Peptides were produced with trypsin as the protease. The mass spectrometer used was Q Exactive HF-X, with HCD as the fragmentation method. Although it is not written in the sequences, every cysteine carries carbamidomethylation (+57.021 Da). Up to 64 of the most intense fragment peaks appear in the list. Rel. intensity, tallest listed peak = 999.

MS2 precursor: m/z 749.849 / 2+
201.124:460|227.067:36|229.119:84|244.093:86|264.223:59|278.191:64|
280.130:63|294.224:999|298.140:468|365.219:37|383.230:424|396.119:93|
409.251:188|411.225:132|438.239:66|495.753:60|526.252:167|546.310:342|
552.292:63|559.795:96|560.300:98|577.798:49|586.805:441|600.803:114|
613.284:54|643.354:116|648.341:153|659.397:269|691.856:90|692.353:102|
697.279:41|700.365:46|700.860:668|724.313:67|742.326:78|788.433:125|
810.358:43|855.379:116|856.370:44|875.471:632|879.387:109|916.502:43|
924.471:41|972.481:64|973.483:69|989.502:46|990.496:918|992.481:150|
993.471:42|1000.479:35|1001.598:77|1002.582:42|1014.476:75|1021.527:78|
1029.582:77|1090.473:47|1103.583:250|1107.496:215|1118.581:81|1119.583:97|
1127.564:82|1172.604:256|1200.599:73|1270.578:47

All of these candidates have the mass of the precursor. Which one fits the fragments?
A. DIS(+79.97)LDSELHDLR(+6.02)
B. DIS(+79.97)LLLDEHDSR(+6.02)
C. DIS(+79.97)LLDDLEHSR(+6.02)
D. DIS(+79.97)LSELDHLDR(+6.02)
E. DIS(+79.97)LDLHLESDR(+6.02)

A: DIS(+79.97)LDSELHDLR(+6.02).

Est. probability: 99%
Fragment ions:
* 294.224 = y2
* 409.251 = y3
* 546.310 = y4
* 659.397 = y5
* 788.433 = y6
* 875.471 = y7
* 438.239 = y7++
* 990.496 = y8
* 495.753 = y8++
* 1103.583 = y9
* 552.292 = y9++
* 1270.578 = y10
* 229.119 = b2
* 396.119 = b3
* 972.481 = y8-H2O
* 1172.604 = y10-H3PO4
* 586.805 = y10-H3PO4++
* 643.354 = y11-H3PO4++
* 298.140 = b3-H3PO4
* 411.225 = b4-H3PO4
* 526.252 = b5-H3PO4
* 613.284 = b6-H3PO4
* 742.326 = b7-H3PO4
* 1107.496 = b10-H3PO4
* 201.124 = a2
* 700.860 = precursor-H3PO4++
* 973.483 = y8-H2O 13C